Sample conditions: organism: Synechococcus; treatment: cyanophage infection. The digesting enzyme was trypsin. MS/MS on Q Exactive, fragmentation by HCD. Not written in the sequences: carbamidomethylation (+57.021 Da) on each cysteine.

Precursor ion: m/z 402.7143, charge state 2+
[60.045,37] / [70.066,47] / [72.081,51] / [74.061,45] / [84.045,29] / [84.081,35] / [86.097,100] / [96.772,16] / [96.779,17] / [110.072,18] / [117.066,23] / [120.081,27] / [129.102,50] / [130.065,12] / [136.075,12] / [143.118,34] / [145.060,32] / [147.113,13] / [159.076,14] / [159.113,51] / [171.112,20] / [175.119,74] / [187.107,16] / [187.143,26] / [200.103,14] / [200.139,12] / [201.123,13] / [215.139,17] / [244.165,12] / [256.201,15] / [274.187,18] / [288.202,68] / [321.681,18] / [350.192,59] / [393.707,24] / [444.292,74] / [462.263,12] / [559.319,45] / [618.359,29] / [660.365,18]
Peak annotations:
mz,ion
86.097,Imm-L/I
444.292,y4
175.119,y1
350.192,y7-H2O(2+)
72.081,Imm-V
74.061,Imm-T
559.319,y5
60.045,a1
143.118,int GL-CO
145.060,b2
393.707,precursor-H2O(2+)
117.066,a2
171.112,int GL
660.365,y6
321.681,y6-H2O(2+)
274.187,y2
159.076,int GT
Possible sequences:
1. SGTDGLVR, almost certain
Formula: C32H57N11O13; Precursor mass error: +0.4 ppm; Matched intensity: 55%